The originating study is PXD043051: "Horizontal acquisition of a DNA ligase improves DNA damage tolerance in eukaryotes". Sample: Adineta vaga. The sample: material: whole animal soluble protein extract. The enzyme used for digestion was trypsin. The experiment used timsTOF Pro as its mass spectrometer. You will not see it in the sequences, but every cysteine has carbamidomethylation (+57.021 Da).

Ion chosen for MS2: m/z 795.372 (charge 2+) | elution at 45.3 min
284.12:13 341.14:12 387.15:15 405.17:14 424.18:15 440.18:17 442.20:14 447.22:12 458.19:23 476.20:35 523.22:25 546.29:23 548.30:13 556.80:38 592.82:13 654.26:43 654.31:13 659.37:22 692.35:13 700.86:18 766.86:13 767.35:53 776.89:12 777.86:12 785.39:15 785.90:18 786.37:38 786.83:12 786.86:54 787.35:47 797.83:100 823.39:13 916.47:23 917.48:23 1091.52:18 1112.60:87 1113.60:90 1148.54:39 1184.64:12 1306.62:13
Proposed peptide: GPEGTGPNLLMDCTK
Chance of being right: 99%
Mods: only the fixed ones
Elemental formula: C65H108N18O24S2
Theoretical neutral mass: 1588.7225 Da
Explained intensity: 34%
Bonds covered: 8 of 14
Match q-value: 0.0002
Neutral mass: 1588.729 Da
Peptide ends: one end was not made by the enzyme
Residues the ladder does not order: P2-E3, P7-L9, D12-K15
Annotated peaks: {"284.12": "b(3)", "341.14": "b(4)", "424.18": "b(5)-H2O", "442.20": "b(5)", "523.22": "y(4)", "654.26": "y(5)", "766.86": "y(14)^2+", "767.35": "y(6)", "786.37": "p-H2O^2+", "786.86": "p-NH3^2+", "823.39": "b(9)", "1091.52": "y(9)", "1148.54": "y(10)", "1306.62": "y(12)"}